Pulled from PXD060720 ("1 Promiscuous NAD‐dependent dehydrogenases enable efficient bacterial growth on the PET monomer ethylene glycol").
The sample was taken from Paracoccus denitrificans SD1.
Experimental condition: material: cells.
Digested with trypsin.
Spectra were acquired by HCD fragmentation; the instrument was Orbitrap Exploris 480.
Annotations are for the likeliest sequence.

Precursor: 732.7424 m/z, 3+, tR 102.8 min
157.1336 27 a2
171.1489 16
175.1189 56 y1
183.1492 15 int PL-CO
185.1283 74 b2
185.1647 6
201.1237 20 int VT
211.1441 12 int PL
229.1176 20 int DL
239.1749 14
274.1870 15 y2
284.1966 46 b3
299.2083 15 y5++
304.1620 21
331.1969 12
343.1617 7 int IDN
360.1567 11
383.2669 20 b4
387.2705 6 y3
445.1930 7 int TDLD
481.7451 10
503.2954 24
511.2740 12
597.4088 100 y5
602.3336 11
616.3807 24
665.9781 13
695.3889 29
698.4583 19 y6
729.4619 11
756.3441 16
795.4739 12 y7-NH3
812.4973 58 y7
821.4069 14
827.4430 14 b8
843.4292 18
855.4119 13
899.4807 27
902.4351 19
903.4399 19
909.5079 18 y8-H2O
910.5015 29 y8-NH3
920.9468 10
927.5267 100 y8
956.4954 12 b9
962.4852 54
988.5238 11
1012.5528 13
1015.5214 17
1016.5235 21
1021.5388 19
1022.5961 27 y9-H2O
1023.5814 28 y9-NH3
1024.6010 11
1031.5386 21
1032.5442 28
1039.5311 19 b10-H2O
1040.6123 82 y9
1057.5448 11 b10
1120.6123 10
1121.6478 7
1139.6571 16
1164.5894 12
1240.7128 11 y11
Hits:
* LAVVTDLDETVIDNTPLLVR - 0.99
Precursor mass error: +0.2 ppm; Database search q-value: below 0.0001; Protein: 5'-nucleotidase, lipoprotein e(P4) family (Pden_2771, A1B5R1); Order not fixed by the main ion series: L1-A2, T5-D8, P16-L17